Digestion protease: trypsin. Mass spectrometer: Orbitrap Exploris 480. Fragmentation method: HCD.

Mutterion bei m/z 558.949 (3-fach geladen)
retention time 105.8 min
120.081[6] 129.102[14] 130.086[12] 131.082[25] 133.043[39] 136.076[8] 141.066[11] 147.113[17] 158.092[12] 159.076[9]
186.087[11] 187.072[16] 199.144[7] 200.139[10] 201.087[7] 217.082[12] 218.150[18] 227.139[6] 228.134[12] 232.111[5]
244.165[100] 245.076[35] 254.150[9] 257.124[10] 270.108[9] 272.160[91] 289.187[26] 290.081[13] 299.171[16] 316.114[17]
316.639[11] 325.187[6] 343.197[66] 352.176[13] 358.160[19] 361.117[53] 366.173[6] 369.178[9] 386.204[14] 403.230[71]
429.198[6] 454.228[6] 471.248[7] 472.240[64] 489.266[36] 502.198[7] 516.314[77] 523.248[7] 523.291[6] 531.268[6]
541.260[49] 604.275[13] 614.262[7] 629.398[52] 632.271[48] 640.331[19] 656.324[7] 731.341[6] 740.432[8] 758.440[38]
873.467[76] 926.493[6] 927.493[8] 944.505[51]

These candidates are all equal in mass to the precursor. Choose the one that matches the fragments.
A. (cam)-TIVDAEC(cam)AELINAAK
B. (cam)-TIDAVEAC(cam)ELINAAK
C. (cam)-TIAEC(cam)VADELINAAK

C, that is, (cam)-TIAEC(cam)VADELINAAK. b and y ions with a match: 9 for A, 9 for B and 15 for C.

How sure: 0.85
Assigned peaks: [(129.102, "y1-H2O"), (130.086, "y1-NH3"), (131.082, "a1"), (133.043, "imm. C(cam)"), (147.113, "y1"), (158.092, "internal NA-CO"), (159.076, "b1"), (186.087, "internal NA"), (187.072, "internal AD"), (200.139, "y2-H2O"), (201.087, "internal AE"), (217.082, "internal DE-CO"), (218.150, "y2"), (228.134, "internal IN"), (244.165, "a2"), (245.076, "internal DE"), (254.150, "b2-H2O"), (257.124, "internal NAA"), (272.160, "b2"), (289.187, "y3"), (290.081, "internal EC(cam)"), (299.171, "internal INA"), (316.114, "internal ADE"), (325.187, "b3-H2O"), (343.197, "b3"), (358.160, "internal DEL"), (361.117, "internal AEC(cam)"), (386.204, "y4-NH3"), (403.230, "y4"), (429.198, "internal ADEL"), (454.228, "b4-H2O"), (471.248, "internal DELI"), (472.240, "b4"), (516.314, "y5"), (604.275, "a5"), (614.262, "b5-H2O"), (629.398, "y6"), (632.271, "b5"), (731.341, "b6"), (740.432, "y7-H2O"), (758.440, "y7"), (873.467, "y8"), (926.493, "y9-H2O"), (944.505, "y9")]